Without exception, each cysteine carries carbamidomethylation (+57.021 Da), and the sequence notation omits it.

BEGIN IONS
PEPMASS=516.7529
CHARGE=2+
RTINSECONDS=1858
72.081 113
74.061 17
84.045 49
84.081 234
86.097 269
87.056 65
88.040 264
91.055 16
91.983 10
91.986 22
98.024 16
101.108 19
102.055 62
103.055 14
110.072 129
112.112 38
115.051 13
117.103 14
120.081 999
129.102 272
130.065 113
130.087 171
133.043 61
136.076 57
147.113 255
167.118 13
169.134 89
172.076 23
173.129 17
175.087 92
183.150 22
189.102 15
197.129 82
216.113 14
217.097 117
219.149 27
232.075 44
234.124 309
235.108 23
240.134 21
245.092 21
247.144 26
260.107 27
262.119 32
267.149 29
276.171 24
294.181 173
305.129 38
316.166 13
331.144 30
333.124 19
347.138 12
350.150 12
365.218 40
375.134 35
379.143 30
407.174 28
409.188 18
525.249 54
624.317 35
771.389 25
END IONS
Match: NFFVCAFK
Probability: 0.99
Alternatives: nothing close
Molecular formula: C50H69N11O11S
Calculated mass: 1031.4899 Da
Precursor mass error: +1.3 ppm
Intensity explained: 64%
Bonds covered: 6 of 7
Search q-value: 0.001
Neutral mass: 1031.491 Da
Labelled peaks: 147.113 y1+; 294.181 y2+; 365.218 y3+; 525.249 y4+; 624.317 y5+; 771.389 y6+; 262.119 b2+; 409.188 b3+; 129.102 y1-H2O+; 130.087 y1-NH3+; 276.171 y2-H2O+; 245.092 b2-NH3+; 87.056 a1+; 234.124 a2+; 219.149 internal FV-CO; 232.075 internal CA; 247.144 internal FV; 260.107 internal VC; 331.144 internal VCA; 379.143 internal CAF; 407.174 internal FVC; 72.081 V immonium; 84.081 K-NH3 immonium; 101.108 K immonium; 120.081 F immonium; 133.043 C(cam) immonium

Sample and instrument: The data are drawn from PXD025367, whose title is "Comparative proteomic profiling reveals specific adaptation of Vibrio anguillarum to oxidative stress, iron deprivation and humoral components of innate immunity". Experimental condition: organism: Vibrio anguillarum. Enzyme: trypsin. Setup: Q Exactive, HCD.